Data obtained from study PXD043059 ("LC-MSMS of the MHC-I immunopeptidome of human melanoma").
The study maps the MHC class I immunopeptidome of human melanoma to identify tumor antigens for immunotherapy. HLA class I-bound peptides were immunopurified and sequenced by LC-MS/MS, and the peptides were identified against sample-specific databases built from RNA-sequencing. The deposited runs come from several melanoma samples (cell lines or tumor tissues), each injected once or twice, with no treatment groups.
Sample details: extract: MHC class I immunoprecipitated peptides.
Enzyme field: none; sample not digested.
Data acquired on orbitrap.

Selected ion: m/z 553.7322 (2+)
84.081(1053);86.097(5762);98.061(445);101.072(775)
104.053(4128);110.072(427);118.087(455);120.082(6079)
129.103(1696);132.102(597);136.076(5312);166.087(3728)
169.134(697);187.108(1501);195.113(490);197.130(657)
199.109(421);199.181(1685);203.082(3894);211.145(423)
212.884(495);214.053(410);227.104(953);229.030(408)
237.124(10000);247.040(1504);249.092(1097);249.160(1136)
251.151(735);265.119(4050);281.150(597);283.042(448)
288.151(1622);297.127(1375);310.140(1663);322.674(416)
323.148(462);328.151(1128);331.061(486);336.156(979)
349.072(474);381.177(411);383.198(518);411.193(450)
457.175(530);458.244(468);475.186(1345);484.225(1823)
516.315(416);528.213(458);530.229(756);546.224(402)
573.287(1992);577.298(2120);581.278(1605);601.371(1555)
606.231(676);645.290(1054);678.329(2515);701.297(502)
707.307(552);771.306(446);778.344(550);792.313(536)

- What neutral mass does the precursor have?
  Neutral mass = 2 × (m/z − 1.00728) = 1105.450 Da.

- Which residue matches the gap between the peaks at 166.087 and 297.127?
  The two peaks differ by 131.040; this matches methionine (M), residue mass 131.040.

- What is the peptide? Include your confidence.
  * TYAPETM(+15.99)MF	firm

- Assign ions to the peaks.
  imm. M at 104.053, imm. F at 120.082, imm. Y at 136.076, y1 at 166.087, internal PE-CO at 199.109, internal PE at 227.104, a2 at 237.124, internal TM(+15.99) at 249.092, b2 at 265.119, y2 at 297.127, internal PET-H2O at 310.140, internal PET at 328.151, b3 at 336.156, internal PETM(+15.99) at 475.186, internal PETM(+15.99)M at 606.231, b6-H2O at 645.290, y6-CH4SO at 707.307, y6 at 771.306, y7-CH4SO at 778.344

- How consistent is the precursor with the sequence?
  Since the calculated m/z is 553.7303, the error works out to +3.5 ppm.

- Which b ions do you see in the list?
  b2 and b3.